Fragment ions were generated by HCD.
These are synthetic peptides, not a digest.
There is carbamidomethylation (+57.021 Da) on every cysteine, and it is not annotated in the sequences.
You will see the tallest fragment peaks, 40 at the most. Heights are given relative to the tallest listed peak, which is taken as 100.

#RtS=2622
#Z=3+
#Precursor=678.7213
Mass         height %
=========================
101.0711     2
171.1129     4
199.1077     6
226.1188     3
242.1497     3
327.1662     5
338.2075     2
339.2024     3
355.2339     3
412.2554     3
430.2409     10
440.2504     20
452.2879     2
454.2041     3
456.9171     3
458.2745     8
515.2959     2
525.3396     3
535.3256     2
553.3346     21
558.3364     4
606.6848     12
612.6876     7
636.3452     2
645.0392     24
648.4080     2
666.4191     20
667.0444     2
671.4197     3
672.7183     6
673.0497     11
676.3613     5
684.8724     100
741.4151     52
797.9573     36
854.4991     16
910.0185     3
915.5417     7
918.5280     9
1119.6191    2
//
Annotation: y4 = 430.2409; y5 +K = 558.3364; y6 +L = 671.4197; y8 +PF = 915.5417; y8++ = 458.2745; y9++ +N = 515.2959; y11++ +NQ = 636.3452; y12++ +P = 684.8724; y13++ +I = 741.4151; y14++ +I = 797.9573; y15++ +L = 854.4991; y16++ +Q = 918.5280; y16+++ = 612.6876; y17+++ +P = 645.0392; b2 +TP = 199.1077; b3 +Q = 327.1662; b4 +L = 440.2504; b5 +I = 553.3346; b6 +I = 666.4191; b10 = 1119.6191; y12-NH3++ = 676.3613; y16-NH3++ = 910.0185; b5-H2O = 535.3256; b6-H2O = 648.4080; a2 = 171.1129; a4 = 412.2554; a5 = 525.3396; prec-H2O+++ = 672.7183; prec-NH3+++ = 673.0497; internal PQ = 226.1188; internal QL = 242.1497; internal PQL = 339.2024; internal QLI = 355.2339; internal PQLI = 452.2879; internal PNQN = 454.2041; Imm-Q = 101.0711
Possible peptides:
* TPQLIIPNQNPFLKPTGR | firm
Modifications: none
Explained intensity: 96%
Bond coverage: 12 of 17